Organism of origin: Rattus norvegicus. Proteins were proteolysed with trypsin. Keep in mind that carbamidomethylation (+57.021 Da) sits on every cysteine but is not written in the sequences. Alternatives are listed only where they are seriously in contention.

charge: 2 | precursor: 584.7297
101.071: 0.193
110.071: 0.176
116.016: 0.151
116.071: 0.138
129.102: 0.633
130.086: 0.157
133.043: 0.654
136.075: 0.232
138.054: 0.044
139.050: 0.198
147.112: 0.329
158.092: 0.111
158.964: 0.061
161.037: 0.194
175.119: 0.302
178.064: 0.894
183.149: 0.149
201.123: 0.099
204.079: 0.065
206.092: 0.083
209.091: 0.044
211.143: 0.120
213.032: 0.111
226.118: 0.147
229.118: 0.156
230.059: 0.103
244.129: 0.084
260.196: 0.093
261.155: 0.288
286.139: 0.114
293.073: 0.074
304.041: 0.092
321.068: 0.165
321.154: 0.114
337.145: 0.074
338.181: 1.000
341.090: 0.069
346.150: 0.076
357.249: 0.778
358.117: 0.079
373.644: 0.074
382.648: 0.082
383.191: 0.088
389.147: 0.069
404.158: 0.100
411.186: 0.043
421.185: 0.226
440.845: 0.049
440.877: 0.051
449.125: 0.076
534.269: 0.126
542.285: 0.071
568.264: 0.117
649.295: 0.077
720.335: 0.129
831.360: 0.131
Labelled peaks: 147.112 y1+ +K | 261.155 y2+ +N | 421.185 y3+ +C | 534.269 y4+ +L | 649.295 y5+ +D | 720.335 y6+ +A | 321.068 b2+ +CC | 449.125 b3+ +Q | 129.102 y1-H2O+ | 130.086 y1-NH3+ | 244.129 y2-NH3+ | 404.158 y3-NH3+ | 831.360 y7-NH3+ | 133.043 a1+ | 293.073 a2+ | 389.147 int. DLC | 101.071 Imm-Q
ID: CCQADLCNK
How sure: 99%
Other candidates: none found
PTMs: only the fixed ones
Theoretical neutral mass: 1167.4471 Da
Precursor error: -1.9 ppm
Intensity explained: 35%
Bond coverage: 7 of 8
Residues the ladder does not order: none